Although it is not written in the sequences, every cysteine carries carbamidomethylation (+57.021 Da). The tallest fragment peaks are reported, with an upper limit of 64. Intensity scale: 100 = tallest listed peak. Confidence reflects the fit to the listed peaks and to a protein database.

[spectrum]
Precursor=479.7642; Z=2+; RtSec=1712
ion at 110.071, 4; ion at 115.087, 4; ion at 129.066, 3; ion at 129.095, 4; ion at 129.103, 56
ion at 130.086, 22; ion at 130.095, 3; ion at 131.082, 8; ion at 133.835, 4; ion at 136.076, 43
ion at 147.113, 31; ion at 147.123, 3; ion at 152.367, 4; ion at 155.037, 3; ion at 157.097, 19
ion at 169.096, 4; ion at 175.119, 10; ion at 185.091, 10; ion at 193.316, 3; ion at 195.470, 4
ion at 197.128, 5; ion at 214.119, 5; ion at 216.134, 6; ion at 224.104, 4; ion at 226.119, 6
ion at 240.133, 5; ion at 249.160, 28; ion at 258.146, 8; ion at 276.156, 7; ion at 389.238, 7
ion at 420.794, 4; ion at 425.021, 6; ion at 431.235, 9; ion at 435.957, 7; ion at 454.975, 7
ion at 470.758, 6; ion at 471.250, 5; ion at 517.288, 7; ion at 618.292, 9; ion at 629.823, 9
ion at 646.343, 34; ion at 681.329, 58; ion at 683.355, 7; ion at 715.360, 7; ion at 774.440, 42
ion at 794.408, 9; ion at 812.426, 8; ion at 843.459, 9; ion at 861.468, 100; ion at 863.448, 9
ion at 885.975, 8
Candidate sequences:
#1 PSKEQLEK	very high, 99%
Explained intensity: 58% | Bonds covered: 7 of 7 | Observed mass: 957.514 Da | Order not fixed by the main ion series: none
Peaks accounted for:
- 147.113: y(1)
- 276.156: y(2)
- 389.238: y(3)
- 517.288: y(4)
- 646.343: y(5)
- 774.440: y(6)
- 861.468: y(7)
- 431.235: y(7) 2+
- 185.091: b(2)
- 812.426: b(7)
- 129.103: y(1)-H2O
- 130.086: y(1)-NH3
- 258.146: y(2)-H2O
- 843.459: y(7)-H2O
- 794.408: b(7)-H2O
- 157.097: a(2)
- 470.758: precursor-H2O 2+
- 471.250: precursor-NH3 2+
- 216.134: internal-SK

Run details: The sample was taken from Homo sapiens. The data were collected using HCD fragmentation.